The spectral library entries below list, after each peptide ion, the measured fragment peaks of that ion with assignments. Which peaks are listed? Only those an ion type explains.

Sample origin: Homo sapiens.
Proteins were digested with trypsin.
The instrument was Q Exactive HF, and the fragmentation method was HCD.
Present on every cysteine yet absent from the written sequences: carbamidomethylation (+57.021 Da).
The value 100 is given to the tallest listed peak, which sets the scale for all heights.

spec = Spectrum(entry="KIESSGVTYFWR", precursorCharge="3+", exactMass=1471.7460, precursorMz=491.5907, ms2={102.056: (3, "immonium E"), 112.087: (4, "immonium R-17"), 120.081: (37, "immonium F"), 136.076: (73, "immonium Y"), 158.093: (9, "y1-17"), 159.092: (19, "immonium W"), 175.119: (51, "y1"), 201.123: (3, "int. VT"), 214.193: (4, "a2"), 237.123: (48, "int. TY-28"), 265.119: (12, "int. TY"), 306.159: (7, "int. FW-28"), 334.155: (9, "int. FW"), 344.171: (18, "y2-17"), 361.135: (4, "int. ESSG"), 361.198: (36, "y2"), 508.267: (100, "y3"), 574.318: (9, "a6"), 584.306: (8, "b6-18"), 602.314: (41, "b6"), 671.330: (62, "y4"), 701.383: (18, "b7"), 772.375: (53, "y5"), 784.421: (12, "b8-18"), 802.427: (3, "b8")})
Confidence in the match: 99%

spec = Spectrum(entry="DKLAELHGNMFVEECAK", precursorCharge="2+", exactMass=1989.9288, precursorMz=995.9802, ms2={147.113: (23, "y1"), 185.128: (10, "int. LA"), 218.150: (29, "y2"), 226.119: (23, "b2-18"), 244.129: (13, "b2"), 339.203: (21, "b3-18"), 357.213: (27, "b3"), 378.182: (58, "y3"), 428.251: (10, "b4"), 489.214: (22, "y4-18"), 507.223: (29, "y4"), 557.292: (29, "b5"), 636.263: (40, "y5"), 670.378: (32, "b6"), 678.339: (11, "b12^2"), 735.338: (25, "y6"), 779.439: (28, "a7"), 807.442: (62, "b7"), 817.864: (14, "y14^2"), 882.401: (30, "y7"), 938.456: (23, "y16^2"), 938.960: (30, "y16^2+i"), 978.507: (12, "b9"), 986.972: (33, "p-18^2"), 987.474: (50, "p-17^2"), 1013.445: (10, "y8"), 1109.547: (13, "b10"), 1184.508: (100, "y10"), 1321.558: (79, "y11"), 1355.689: (24, "b12"), 1434.642: (27, "y12"), 1484.720: (21, "b13"), 1563.678: (22, "y13")})
Confidence in the match: 90%

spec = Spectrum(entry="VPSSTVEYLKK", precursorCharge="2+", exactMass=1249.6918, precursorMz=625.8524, ms2={129.102: (90, "y1-18"), 130.086: (20, "y1-17"), 136.076: (20, "immonium Y"), 147.113: (33, "y1"), 157.097: (27, "int. PS-28"), 167.080: (6, "int. PS-18"), 169.134: (42, "a2"), 185.092: (34, "int. PS"), 197.128: (24, "b2"), 242.186: (9, "int. LK"), 254.113: (12, "int. PSS-18"), 257.196: (5, "y2-18"), 272.124: (7, "int. PSS"), 275.208: (23, "y2"), 284.161: (6, "b3"), 293.113: (4, "int. EY"), 373.172: (5, "int. PSST"), 388.293: (10, "y3"), 392.182: (5, "int. VEY"), 454.229: (8, "b5-18"), 472.241: (6, "b5"), 475.273: (6, "y8-18^2"), 527.792: (9, "y9^2"), 551.356: (16, "y4"), 567.309: (12, "y10-18^2"), 576.319: (100, "y10^2"), 601.283: (7, "int. PSSTVE"), 680.397: (15, "y5"), 779.465: (13, "y6"), 880.513: (15, "y7"), 967.544: (32, "y8"), 1036.561: (5, "y9-18"), 1054.577: (65, "y9"), 1151.631: (12, "y10")})
Confidence in the match: 99%

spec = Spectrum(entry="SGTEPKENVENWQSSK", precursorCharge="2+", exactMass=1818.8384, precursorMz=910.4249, ms2={129.102: (35, "y1-18"), 147.113: (12, "y1"), 159.092: (22, "immonium W"), 226.155: (46, "int. PK"), 228.098: (30, "b3-18"), 234.145: (23, "y2"), 246.108: (25, "b3"), 321.177: (61, "y3"), 355.198: (11, "int. EPK"), 357.140: (29, "b4-18"), 375.150: (10, "b4"), 431.225: (11, "y4-18"), 432.209: (18, "y4-17"), 449.236: (26, "y4"), 568.310: (17, "int. PKENV"), 600.296: (6, "b6"), 635.314: (25, "y5"), 674.827: (12, "y11^2"), 697.355: (16, "int. PKENVE"), 711.331: (10, "b7-18"), 714.355: (10, "y12-18^2"), 714.846: (19, "y12-17^2"), 723.356: (100, "y12^2"), 729.339: (16, "b7"), 749.358: (28, "y6"), 778.870: (12, "y13-18^2"), 829.399: (7, "y14-18^2"), 843.384: (11, "b8"), 861.375: (7, "y7-17"), 878.400: (36, "y7"), 901.421: (23, "p-18^2"), 901.918: (35, "p-17^2"), 942.453: (14, "b9"), 977.467: (16, "y8"), 1071.497: (14, "b10"), 1091.510: (34, "y9"), 1185.540: (24, "b11"), 1202.542: (6, "y10-18"), 1203.531: (7, "y10-17"), 1220.555: (37, "y10"), 1348.654: (11, "y11"), 1371.627: (9, "b12"), 1428.680: (11, "y12-17"), 1445.703: (51, "y12")})
Confidence in the match: 99%

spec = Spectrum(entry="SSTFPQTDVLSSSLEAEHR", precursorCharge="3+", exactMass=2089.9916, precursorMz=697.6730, ms2={147.077: (6, "a2"), 157.061: (7, "b2-18"), 175.071: (7, "b2"), 175.119: (20, "y1"), 198.124: (11, "int. PQ-28"), 212.103: (7, "int. QT-18"), 226.118: (47, "int. PQ"), 230.114: (7, "int. QT"), 258.108: (75, "b3-18"), 276.119: (11, "b3"), 312.178: (33, "y2"), 327.166: (21, "int. PQT"), 345.140: (5, "int. QTD"), 405.177: (15, "b4-18"), 441.221: (9, "y3"), 442.192: (44, "int. PQTD"), 512.257: (38, "y4"), 541.262: (25, "int. PQTDV"), 564.787: (5, "y10^2"), 623.290: (4, "y5-18"), 641.299: (43, "y5"), 654.346: (13, "int. PQTDVL"), 722.356: (10, "y13^2"), 754.383: (23, "y6"), 777.378: (10, "y14-18^2"), 777.876: (11, "y14-17^2"), 786.387: (6, "y14^2"), 825.907: (17, "y15-18^2"), 834.912: (65, "y15^2"), 841.415: (30, "y7"), 908.449: (9, "y16^2"), 928.448: (47, "y8"), 997.470: (7, "y9-18"), 1015.479: (100, "y9"), 1110.555: (5, "y10-18"), 1111.546: (5, "y10-17"), 1128.564: (68, "y10"), 1227.633: (24, "y11"), 1342.661: (19, "y12"), 1443.707: (45, "y13")})
Confidence in the match: 99%